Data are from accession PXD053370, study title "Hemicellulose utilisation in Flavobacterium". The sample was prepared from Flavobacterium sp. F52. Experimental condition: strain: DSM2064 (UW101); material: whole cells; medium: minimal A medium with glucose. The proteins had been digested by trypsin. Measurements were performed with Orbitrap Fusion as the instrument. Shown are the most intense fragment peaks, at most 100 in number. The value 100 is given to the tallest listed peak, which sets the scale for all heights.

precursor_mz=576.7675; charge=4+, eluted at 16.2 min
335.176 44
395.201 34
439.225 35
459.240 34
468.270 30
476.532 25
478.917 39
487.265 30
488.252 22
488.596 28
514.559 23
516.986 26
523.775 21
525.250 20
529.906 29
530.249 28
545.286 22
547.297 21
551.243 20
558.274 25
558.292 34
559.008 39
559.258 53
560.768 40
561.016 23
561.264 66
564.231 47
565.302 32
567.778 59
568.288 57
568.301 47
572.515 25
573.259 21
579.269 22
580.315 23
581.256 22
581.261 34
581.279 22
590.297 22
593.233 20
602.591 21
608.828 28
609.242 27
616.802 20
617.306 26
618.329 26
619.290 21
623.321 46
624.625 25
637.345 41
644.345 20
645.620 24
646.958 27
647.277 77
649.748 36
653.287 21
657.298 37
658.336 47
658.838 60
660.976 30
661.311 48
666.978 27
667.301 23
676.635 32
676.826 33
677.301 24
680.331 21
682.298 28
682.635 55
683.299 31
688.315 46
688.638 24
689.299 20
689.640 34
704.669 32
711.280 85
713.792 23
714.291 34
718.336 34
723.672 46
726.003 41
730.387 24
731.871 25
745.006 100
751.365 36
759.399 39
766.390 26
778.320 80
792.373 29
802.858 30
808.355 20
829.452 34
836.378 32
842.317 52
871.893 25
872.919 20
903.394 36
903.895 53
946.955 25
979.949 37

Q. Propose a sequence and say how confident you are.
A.
- AGIEKHELKGDHFMM(ox)NDGMK 0.90
- AGIEKHELKGDHFM(ox)MNDGMK 0.05
The site of the modification is ambiguous.

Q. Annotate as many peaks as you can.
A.
335.176 y3
395.201 internal EKH
439.225 b12^3+
488.252 b13^3+
523.775 b10-17^2+
559.008 y19^4+
559.258 y19^4+ iso1
560.768 p-64^4+
561.016 p-64^4+ iso1
564.231 y5
572.515 p-17^4+
602.591 y15^3+
618.329 b6-18
647.277 y6-64
649.748 y11^2+
657.298 b17^3+
658.336 b12^2+
658.838 b12^2+ iso1
688.315 y17^3+
711.280 y6
713.792 y12^2+
714.291 y12^2+ iso1
726.003 y18^3+
731.871 b13^2+
745.006 y19^3+
778.320 y7-64
842.317 y7
903.394 y15^2+
903.895 y15^2+ iso1